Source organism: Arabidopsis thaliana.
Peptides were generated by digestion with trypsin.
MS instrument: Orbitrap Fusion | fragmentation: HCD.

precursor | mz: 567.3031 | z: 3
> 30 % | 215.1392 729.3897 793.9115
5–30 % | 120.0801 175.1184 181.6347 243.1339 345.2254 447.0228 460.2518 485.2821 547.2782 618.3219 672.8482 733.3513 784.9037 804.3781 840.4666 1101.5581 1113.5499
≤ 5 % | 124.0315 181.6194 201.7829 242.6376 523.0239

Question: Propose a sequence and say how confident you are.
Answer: LEISRPSLADASDIGR
Chance of being right: 0.99

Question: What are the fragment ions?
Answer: 175.1184 -> y1, 345.2254 -> y3, 460.2518 -> y4, 547.2782 -> y5, 618.3219 -> y6, 733.3513 -> y7, 804.3781 -> y8, 1101.5581 -> y11, 672.8482 -> y13²⁺, 729.3897 -> y14²⁺, 793.9115 -> y15²⁺, 243.1339 -> b2, 784.9037 -> y15-H2O²⁺, 215.1392 -> a2

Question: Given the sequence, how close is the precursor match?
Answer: m/z (calc) = 567.3040; error = -1.5 ppm.

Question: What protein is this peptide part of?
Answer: Histone deacetylase 6 (HDA6, Q9FML2), residues 61 to 76; it is shared, with other genes numbering 1.